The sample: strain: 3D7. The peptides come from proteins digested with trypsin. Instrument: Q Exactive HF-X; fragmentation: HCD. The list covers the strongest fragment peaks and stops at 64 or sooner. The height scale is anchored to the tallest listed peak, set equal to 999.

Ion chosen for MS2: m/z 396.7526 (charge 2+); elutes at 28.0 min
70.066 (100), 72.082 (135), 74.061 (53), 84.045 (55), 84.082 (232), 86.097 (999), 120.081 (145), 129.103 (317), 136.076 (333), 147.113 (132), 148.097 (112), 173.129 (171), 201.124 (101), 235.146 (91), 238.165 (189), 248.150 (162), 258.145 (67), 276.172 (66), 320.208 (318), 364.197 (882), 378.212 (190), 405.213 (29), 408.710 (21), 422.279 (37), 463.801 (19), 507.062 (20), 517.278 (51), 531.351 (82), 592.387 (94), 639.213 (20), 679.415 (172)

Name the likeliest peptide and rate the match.
* LSGLFKK (prob. 98%)

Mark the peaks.
84.082: imm(K-NH3)
86.097: imm(L/I)
120.081: imm(F)
129.103: y1-H2O
147.113: y1
173.129: a2
201.124: b2
258.145: b3
405.213: internal-SGLF
422.279: y3
592.387: y5
679.415: y6

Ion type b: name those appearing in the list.
b2 and b3.